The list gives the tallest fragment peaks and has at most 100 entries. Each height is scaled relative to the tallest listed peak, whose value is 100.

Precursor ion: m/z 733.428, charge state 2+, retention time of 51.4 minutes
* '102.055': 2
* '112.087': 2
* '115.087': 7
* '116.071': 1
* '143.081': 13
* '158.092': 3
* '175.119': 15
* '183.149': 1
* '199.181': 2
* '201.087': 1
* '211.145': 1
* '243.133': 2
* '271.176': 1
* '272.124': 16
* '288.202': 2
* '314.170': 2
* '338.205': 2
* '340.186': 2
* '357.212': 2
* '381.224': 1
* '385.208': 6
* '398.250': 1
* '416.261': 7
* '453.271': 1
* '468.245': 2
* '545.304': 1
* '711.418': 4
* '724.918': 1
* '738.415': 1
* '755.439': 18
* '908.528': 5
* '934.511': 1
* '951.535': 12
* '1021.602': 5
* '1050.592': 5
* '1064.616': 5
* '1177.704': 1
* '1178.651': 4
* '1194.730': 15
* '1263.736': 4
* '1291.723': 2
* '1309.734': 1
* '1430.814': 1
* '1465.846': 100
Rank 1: AAELLGRPIEQLR - 0.99
Mods: none
Theoretical neutral mass: 1464.8413 Da
Bond coverage: 8 of 12
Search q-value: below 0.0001
From protein: Acetate kinase (ackA, A0A0B6ANN3)
Protein positions: 189-201
Taxon: Priestia megaterium
Measured neutral mass: 1464.841 Da
Peak assignments: 175.119 = y1 | 288.202 = y2 | 416.261 = y3 | 545.304 = y4 | 755.439 = y6 | 1194.730 = y10 | 143.081 = b2 | 272.124 = b3 | 385.208 = b4 | 711.418 = b7 | 1050.592 = b10 | 1178.651 = b11 | 158.092 = y1-NH3 | 271.176 = y2-NH3 | 398.250 = y3-H2O | 738.415 = y6-NH3 | 951.535 = y8-NH3 | 1064.616 = y9-NH3 | 1177.704 = y10-NH3 | 115.087 = a2 | 357.212 = a4 | 724.918 = precursor-NH3^2 | 1465.846 = precursor | 183.149 = PI-CO internal | 201.087 = AE internal | 211.145 = PI internal | 243.133 = EL internal | 314.170 = AEL internal | 340.186 = PIE internal | 468.245 = PIEQ internal | 102.055 = E immonium | 112.087 = R-NH3 immonium

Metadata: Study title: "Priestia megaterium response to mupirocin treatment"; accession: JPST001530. Sample source (organism): Priestia megaterium NBRC 15308 = ATCC 14581. Sample conditions: strain: NBRC 15308 (ATCC 14581). The digestion used trypsin. The measurements were made on Q Exactive.